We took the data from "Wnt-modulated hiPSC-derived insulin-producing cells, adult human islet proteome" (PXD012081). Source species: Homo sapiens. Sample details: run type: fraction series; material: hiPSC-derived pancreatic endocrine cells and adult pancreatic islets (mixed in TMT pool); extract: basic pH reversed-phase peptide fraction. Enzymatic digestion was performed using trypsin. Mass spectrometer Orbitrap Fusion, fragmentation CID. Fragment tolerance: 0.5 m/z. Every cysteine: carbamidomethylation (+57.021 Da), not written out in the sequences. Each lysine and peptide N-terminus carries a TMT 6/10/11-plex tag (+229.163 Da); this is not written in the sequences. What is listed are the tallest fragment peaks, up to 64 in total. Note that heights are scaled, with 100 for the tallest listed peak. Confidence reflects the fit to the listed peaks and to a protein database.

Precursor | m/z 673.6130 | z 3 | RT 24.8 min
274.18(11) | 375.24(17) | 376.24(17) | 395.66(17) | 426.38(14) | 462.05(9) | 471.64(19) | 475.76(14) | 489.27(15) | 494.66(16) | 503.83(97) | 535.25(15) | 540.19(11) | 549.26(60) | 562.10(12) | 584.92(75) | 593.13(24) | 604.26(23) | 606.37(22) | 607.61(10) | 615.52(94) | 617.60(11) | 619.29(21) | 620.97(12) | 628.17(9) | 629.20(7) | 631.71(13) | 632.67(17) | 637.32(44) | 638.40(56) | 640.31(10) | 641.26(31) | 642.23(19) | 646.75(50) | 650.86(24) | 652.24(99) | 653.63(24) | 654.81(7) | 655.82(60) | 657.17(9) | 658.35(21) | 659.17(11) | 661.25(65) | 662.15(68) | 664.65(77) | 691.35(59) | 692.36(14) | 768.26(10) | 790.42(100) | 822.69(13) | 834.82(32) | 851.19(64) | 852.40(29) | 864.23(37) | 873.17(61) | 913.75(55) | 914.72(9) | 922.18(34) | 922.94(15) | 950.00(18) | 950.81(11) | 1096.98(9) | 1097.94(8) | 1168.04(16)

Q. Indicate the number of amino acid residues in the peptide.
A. The peptide has 15 residues.

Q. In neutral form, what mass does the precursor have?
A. Neutral mass = 3 × (m/z − 1.00728) = 2017.817 Da.

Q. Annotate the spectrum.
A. y2 274.18 | y3 375.24 | y4 489.27 | y5 604.26 | y6 691.35 | y7 851.19 | y7²⁺ 426.38 | y8 922.18 | y8²⁺ 462.05 | y9²⁺ 535.25 | y10²⁺ 615.52 | b3 562.10 | b4 661.25 | b5 790.42 | b7²⁺ 549.26 | b8²⁺ 584.92 | b9²⁺ 664.65 | b12²⁺ 822.69 | b13²⁺ 873.17 | b7-H2O²⁺ 540.19 | b9-H2O²⁺ 655.82 | b13-H2O²⁺ 864.23 | b14-H2O²⁺ 913.75 | y6+i 692.36

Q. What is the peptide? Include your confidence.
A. GDCVECM(ox)ACSDNTVR 99%